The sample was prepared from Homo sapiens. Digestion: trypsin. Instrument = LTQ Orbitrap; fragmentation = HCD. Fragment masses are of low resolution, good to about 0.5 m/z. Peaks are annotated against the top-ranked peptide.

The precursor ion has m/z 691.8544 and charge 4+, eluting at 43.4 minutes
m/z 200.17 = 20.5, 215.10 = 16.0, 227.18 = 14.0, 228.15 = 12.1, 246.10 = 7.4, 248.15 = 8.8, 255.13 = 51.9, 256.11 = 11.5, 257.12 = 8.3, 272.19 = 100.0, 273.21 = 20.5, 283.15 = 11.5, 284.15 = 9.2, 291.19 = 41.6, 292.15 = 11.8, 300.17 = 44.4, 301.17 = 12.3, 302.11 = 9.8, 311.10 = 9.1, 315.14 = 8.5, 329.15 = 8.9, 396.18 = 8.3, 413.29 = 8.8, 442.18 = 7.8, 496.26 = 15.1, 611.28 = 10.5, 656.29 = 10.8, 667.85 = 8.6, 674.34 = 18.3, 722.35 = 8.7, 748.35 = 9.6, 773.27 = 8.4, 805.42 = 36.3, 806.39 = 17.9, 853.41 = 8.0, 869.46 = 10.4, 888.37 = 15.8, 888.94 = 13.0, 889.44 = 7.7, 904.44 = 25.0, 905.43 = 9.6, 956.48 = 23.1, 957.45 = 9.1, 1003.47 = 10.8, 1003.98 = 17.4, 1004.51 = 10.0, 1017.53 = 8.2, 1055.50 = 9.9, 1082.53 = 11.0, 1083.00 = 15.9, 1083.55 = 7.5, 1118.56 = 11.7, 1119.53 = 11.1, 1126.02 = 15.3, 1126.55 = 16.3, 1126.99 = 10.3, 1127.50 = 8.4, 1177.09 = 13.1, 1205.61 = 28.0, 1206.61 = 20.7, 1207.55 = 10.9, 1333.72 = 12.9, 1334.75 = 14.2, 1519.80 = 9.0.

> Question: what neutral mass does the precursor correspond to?
2763.388 Da, calculated as (m/z − 1.00728) × 4.

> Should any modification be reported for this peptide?
The answer is no.

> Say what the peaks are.
y2 at 248.15; y4 at 496.26; y5 at 611.28; y6 at 748.35; y7 at 805.42; y8 at 904.44; y9 at 1017.53; y10 at 1118.56; y11 at 1205.61; y12 at 1333.72; y12^2 at 667.85; y13 at 1519.80; y15^2 at 853.41; y16^2 at 888.37; y18^2 at 1003.98; y20^2 at 1083.00; y20^3 at 722.35; b2 at 300.17; b3 at 413.29; a2 at 272.19; y21^2 or b21-H2O^2 at 1126.02; y7 M+1 at 806.39; y8 M+1 at 905.43; y11 M+1 at 1206.61

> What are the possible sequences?
WLLTSGTTEANAWKSTLVGHDTFTK - 0.99

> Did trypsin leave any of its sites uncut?
1 altogether: after K14.

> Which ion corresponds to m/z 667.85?
mz=667.85; ion=y12^2; description=the last 12 residues (KSTLVGHDTFTK), charge 2+